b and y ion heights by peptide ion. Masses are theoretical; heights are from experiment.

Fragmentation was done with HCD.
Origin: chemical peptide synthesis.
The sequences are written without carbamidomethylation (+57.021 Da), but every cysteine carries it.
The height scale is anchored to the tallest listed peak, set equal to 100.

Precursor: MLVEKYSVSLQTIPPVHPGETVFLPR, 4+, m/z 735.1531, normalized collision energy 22
175.12=1 (y1)
245.13=5 (b2)
272.17=1 (y2)
344.20=2 (b3)
431.25=1 (y7^2)
473.24=1 (b4)
482.60=6 (y13^3)
508.28=2 (y9^2)
519.27=1 (b9^2)
520.30=1 (y14^3)
575.81=2 (b10^2)
576.81=1 (y10^2)
596.66=1 (y16^3)
601.34=1 (b5)
626.35=1 (y11^2)
634.36=1 (y17^3)
639.84=5 (b11^2)
674.87=2 (y12^2)
690.37=10 (b12^2)
723.40=100 (y13^2)
725.40=1 (y20^3)
736.06=16 (b20^3)
746.91=2 (b13^2)
764.40=2 (b6)
779.94=9 (y14^2)
830.46=13 (y15^2)
851.43=1 (b7)
865.47=1 (y23^3)
893.49=1 (b16^2)
894.49=5 (y16^2)
898.49=3 (y24^3)
950.50=3 (b8)
1015.56=1 (y9)
1037.53=2 (b9)
1150.62=2 (b10)
1445.79=1 (y13)

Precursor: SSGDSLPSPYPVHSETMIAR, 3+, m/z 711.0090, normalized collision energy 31
175.07=12 (b2)
175.12=6 (y1)
347.12=18 (b4)
434.15=10 (b5)
472.73=20 (y8^2)
522.27=1 (y9^2)
547.24=9 (b6)
570.80=57 (y10^2)
591.33=5 (y5)
652.33=15 (y11^2)
700.85=70 (y12^2)
720.37=5 (y6)
744.37=28 (y13^2)
792.90=100 (y14^2)
807.40=24 (y7)
849.44=8 (y15^2)
892.95=4 (y16^2)
944.46=25 (y8)
978.95=2 (b19^2)
978.98=2 (y18^2)
1043.53=9 (y9)
1140.58=62 (y10)
1303.65=6 (y11)
1400.70=6 (y12)

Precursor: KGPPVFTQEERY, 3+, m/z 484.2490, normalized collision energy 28
182.08=16 (y1)
186.12=2 (b2)
240.15=1 (b5^2)
283.18=3 (b3)
298.64=1 (y4^2)
313.69=4 (b6^2)
338.18=8 (y2)
362.67=7 (y5^2)
364.21=12 (b7^2)
380.23=14 (b4)
413.19=16 (y6^2)
428.24=1 (b8^2)
467.22=39 (y3)
479.30=100 (b5)
486.72=6 (y7^2)
492.76=1 (b9^2)
584.79=1 (y9^2)
596.27=76 (y4)
626.37=60 (b6)
633.31=2 (y10^2)
635.33=5 (b11^2)
724.33=45 (y5)
727.41=13 (b7)
825.37=29 (y6)
855.47=5 (b8)
972.44=6 (y7)

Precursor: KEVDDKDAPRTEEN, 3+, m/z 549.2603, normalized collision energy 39
133.06=81 (y1)
258.14=10 (b2)
357.21=15 (b3)
472.24=23 (b4)
587.27=26 (b5)
692.84=21 (b12^2)
745.35=100 (y6)
757.36=28 (b13^2)
816.38=58 (y7)
931.41=37 (y8)

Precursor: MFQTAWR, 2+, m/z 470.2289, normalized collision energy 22
175.12=5 (y1)
279.12=36 (b2)
331.17=11 (y5^2)
361.20=8 (y2)
404.71=16 (y6^2)
407.17=12 (b3)
432.24=14 (y3)
508.22=3 (b4)
533.28=48 (y4)
579.26=2 (b5)
661.34=100 (y5)
765.34=1 (b6)
808.41=33 (y6)

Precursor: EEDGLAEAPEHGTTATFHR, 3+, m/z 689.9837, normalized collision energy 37
175.12=52 (y1)
259.09=28 (b2)
514.26=64 (y9^2)
560.29=12 (y4)
627.30=56 (y11^2)
662.82=47 (y12^2)
727.34=14 (y13^2)
732.38=18 (y6)
762.86=31 (y14^2)
833.43=21 (y7)
890.45=100 (y8)
912.39=13 (b9)
1027.51=14 (y9)
1253.60=36 (y11)